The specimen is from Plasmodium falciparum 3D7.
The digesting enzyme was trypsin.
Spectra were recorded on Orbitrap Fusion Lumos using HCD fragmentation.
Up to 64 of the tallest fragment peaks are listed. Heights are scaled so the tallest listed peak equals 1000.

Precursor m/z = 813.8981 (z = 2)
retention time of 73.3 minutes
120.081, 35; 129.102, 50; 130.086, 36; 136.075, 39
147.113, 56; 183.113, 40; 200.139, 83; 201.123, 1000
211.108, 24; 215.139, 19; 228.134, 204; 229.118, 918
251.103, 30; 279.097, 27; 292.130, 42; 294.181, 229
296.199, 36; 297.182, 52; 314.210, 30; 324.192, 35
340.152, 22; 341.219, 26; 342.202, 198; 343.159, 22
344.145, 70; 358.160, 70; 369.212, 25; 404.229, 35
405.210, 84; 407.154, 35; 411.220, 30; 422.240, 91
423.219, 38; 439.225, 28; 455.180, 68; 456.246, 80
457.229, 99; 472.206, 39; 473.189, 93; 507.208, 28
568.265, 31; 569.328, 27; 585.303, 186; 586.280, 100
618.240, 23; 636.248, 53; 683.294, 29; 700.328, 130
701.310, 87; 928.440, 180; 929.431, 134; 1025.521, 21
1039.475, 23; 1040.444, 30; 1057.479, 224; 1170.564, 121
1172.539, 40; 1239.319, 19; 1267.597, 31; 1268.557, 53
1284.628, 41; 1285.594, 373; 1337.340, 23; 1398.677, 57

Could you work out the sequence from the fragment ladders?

Precursor m/z 813.8981 at 2+ works out to 1625.782 Da neutral mass.

We read the y series from the C-terminus, starting from water plus a proton (19.018):
y1 147.113: +128.095 = K
y2 294.181: +147.068 = F
y3 422.240: +128.059 = Q
y4 585.303: +163.063 = Y
y5 700.328: +115.025 = D
y7 928.440: +228.112 = possibly D + L/I, or E + V, or M + P (order not shown)
y8 1057.479: +129.039 = E
y9 1170.564: +113.085 = L/I
y10 1285.594: +115.030 = a gap consistent with D
y11 1398.677: +113.083 = L/I
Spacing between the final y ion and MH+: 228.11 = possibly D + L/I, or E + V, or M + P (order not shown)

Series: b; read from: N-terminus; start: a proton (1.007):
b2 229.118: +228.111 = possibly D + L/I, or E + V, or M + P (order not shown)
b3 342.202: +113.084 = L/I
b4 457.229: +115.027 = a gap consistent with D

Putting the steps together: <gap 228.111>L<gap 115.027>LE<gap 228.112>DYQFK. This is not a full sequence. Mass does not tell L from I, so L stands for either.

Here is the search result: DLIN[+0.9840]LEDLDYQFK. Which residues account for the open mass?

228.111 Da is DL, whose residues add up to 228.111.
115.027 Da is N[+0.9840], whose residues add up to 115.027.
228.112 Da is DL, whose residues add up to 228.111.
The peptide's calculated mass is 1625.782 Da.

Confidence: firm
Marked peaks: a2+ at 201.123, b2+ at 229.118, y10+ at 1285.594, y2+ at 294.181, y8+ at 1057.479, b3+ at 342.202, y4+ at 585.303, y7+ at 928.440, y5+ at 700.328, y9+ at 1170.564, b4+ at 457.229, int N[+0.9840]LED at 473.189, y3+ at 422.240, y3-NH3+ at 405.210, int DLD at 344.145, int N[+0.9840]LE at 358.160, y11+ at 1398.677, y1+ at 147.113, y10-NH3+ at 1268.557, y1-H2O+ at 129.102, int YQ at 292.130, immonium Y at 136.075, y1-NH3+ at 130.086, immonium F at 120.081, y3-H2O+ at 404.229, int DYQ at 407.154, b3-H2O+ at 324.192, int DY-CO at 251.103, a3+ at 314.210, int DLDY at 507.208, int DY at 279.097, b2-H2O+ at 211.108, y8-H2O+ at 1039.475, int N[+0.9840]LE-H2O at 340.152